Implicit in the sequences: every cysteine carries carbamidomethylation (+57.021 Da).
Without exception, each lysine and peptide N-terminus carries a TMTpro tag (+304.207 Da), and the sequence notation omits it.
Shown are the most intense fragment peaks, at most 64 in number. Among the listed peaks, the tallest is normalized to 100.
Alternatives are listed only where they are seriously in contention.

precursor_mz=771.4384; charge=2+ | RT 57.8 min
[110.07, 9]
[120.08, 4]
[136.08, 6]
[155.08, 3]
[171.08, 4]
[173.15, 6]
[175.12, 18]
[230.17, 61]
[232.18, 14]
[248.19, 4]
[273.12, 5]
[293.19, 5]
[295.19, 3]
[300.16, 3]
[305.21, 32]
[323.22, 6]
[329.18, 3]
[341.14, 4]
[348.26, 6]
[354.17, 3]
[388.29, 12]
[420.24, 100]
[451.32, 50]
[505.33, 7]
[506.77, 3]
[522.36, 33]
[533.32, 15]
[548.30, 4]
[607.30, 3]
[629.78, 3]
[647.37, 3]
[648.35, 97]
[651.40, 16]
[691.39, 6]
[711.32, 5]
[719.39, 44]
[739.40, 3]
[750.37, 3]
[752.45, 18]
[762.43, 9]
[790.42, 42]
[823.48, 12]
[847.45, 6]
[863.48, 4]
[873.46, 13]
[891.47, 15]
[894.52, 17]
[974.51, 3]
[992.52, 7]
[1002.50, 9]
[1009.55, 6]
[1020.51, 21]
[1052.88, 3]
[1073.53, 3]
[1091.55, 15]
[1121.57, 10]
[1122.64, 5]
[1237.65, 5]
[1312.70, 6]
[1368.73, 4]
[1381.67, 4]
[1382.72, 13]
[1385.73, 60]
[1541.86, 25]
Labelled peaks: y_1 = 451.32; y_2 = 522.36; y_3 = 651.40; y_4 = 752.45; y_5 = 823.48; y_6 = 894.52; y_7 = 1009.55; b_1 = 420.24; b_2 = 533.32; b_3 = 648.35; b_4 = 719.39; b_5 = 790.42; b_6 = 891.47; b_7 = 1020.51; b_8 = 1091.55; y_7-NH3 = 992.52; b_6-H2O = 873.46; b_7-H2O = 1002.50; b_8-H2O = 1073.53; a_2 = 505.33; a_4 = 691.39; a_6 = 863.48; parent-H2O++ = 762.43; parent = 1541.86; int. IDA = 300.16; whole tag = 305.21
Possible peptides:
* DIDAATEAK | 0.99
Molecular formula: C54[13C]14H114N12[15N]4O23; Precursor error: +1.9 ppm; Intensity explained: 66%; Residues the ladder does not order: none

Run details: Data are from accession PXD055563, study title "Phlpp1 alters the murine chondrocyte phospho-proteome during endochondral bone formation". Source organism: Mus musculus. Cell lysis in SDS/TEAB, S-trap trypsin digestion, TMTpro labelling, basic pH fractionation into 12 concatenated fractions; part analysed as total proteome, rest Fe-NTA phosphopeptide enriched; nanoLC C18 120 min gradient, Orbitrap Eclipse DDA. Protein digestion was performed with trypsin.